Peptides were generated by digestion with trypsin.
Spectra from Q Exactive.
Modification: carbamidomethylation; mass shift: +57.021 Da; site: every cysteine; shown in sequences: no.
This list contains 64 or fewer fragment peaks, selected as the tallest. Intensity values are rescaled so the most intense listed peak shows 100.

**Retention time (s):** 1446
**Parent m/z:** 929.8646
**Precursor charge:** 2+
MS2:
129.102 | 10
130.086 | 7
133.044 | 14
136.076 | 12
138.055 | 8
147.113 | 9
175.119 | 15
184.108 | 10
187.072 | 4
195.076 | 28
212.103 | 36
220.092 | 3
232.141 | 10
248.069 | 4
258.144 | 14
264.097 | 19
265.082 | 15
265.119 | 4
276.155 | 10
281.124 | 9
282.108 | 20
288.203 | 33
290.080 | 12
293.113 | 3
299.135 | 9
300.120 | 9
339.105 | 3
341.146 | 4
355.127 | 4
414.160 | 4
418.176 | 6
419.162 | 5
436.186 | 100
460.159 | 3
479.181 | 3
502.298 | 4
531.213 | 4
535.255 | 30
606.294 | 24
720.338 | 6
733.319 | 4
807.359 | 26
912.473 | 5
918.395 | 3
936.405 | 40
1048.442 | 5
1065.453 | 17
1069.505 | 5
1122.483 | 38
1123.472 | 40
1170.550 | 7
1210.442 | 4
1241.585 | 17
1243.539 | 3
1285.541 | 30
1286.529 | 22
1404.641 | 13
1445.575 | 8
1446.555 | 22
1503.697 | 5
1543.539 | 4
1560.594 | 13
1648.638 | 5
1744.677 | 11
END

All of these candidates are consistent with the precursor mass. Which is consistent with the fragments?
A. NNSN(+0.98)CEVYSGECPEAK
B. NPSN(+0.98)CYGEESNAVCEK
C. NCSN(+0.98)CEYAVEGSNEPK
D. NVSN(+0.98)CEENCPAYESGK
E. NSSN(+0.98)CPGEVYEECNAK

B, i.e. NPSN(+0.98)CYGEESNAVCEK. A count of matched b and y ions gives 3 for A, 17 for B, 2 for C, 2 for D and 2 for E.

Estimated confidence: 0.99
Ion assignments:
129.102	y1-H2O
130.086	y1-NH3
133.044	immonium C(cam)
136.076	immonium Y
147.113	y1
184.108	a2
187.072	internal-GE
195.076	b2-NH3
212.103	b2
258.144	y2-H2O
276.155	y2
281.124	b3-H2O
282.108	b3-NH3
290.080	internal-CE
299.135	b3
300.120	internal-PSN(+0.98)
414.160	b4
418.176	y3-H2O
419.162	y3-NH3
436.186	y3
479.181	internal-YGEE
535.255	y4
606.294	y5
720.338	y6
807.359	y7
918.395	y8-H2O
936.405	y8
1065.453	y9
1122.483	y10
1285.541	y11
1445.575	y12
1560.594	y13
1744.677	y15